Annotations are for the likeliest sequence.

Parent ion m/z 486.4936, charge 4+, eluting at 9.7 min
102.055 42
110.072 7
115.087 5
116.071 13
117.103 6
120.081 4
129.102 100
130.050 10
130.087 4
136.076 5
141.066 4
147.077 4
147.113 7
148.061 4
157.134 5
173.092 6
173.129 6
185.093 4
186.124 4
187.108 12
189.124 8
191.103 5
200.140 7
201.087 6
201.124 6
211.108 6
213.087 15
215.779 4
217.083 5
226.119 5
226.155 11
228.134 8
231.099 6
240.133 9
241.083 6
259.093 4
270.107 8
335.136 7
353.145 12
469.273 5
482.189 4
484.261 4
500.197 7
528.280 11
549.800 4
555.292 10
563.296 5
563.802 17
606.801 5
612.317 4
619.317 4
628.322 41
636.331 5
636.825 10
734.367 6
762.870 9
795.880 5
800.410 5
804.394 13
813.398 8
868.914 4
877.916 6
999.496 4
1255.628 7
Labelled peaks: 189.124 [y2], 528.280 [b8(2+)], 563.802 [b9(2+)], 1255.628 [b10], 628.322 [b10(2+)], 734.367 [b12(2+)], 762.870 [b13(2+)], 813.398 [b14(2+)], 877.916 [b15(2+)], 240.133 [b2-NH3], 555.292 [b9-NH3(2+)], 619.317 [b10-H2O(2+)], 804.394 [b14-H2O(2+)], 868.914 [b15-H2O(2+)], 270.107 [internal PDG], 500.197 [internal PDGTE], 102.055 [immonium E]
Top hit: KQKQREEQAEPDGTEVA (fairly confident)
Modifications: none
Theoretical neutral mass: 1941.9392 Da
Backbone bonds with an ion: 7 of 16
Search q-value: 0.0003
Precursor neutral mass: 1941.945 Da
Order not shown by the fragments: K1-Q8, P11-D12, V16-A17

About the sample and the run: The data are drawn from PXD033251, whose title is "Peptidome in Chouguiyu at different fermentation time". Sample organism: Siniperca chuatsi. Fish homogenised in 0.01 M HCl, ethanol precipitation of protein, desalting, lyophilisation, Oasis HLB and MCX cleanup; Easy-nLC 1200 C18 90 min gradient, Q Exactive HF-X positive mode, m/z 350-1500, data-dependent top-20 MS/MS. Conditions of this sample: material: fermented fish (Chouguiyu); treatment: spontaneous fermentation; time: 8 days fermentation; extract: peptide extract (0.01 M HCl, ethanol deproteinised). The samples were not digested with a protease. Fragmented using HCD.